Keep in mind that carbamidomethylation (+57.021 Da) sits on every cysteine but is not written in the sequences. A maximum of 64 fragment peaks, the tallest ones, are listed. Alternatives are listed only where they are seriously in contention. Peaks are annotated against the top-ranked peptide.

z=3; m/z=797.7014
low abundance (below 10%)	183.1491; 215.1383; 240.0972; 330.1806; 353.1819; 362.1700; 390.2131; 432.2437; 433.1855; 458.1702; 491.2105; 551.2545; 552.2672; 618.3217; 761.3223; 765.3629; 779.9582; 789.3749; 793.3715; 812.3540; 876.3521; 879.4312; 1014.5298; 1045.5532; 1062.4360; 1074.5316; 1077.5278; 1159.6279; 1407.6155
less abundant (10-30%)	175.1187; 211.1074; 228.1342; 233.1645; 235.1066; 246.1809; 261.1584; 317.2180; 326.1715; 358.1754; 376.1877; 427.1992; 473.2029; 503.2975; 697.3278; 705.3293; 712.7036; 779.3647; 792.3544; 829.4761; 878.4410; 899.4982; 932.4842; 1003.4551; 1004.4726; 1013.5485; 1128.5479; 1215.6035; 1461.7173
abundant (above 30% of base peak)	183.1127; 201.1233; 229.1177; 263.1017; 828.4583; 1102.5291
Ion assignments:
246.1809	y2
317.2180	y3
432.2437	y4
1077.5278	y10
229.1177	b2
376.1877	b3
491.2105	b4
1461.7173	y13-CH4SO
812.3540	y14-NH3++
211.1074	b2-H2O
358.1754	b3-H2O
473.2029	b4-H2O
201.1233	a2
362.1700	int(VFD)
Possible peptides: {"EVFDLFDFWDGRDGM[Oxidation]IDAVK": "90%"}
Modified residues: oxidation on M15
Mass error: -2.7 ppm

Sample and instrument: The sample material stems from Schistosoma mansoni. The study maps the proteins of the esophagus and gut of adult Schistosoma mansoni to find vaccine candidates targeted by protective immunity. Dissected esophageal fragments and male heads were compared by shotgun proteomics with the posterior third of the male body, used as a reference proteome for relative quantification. Experimental condition: material: male posterior third (back end); time: adult, 45 days after mouse infection; sex: male. Protease for the digest: trypsin.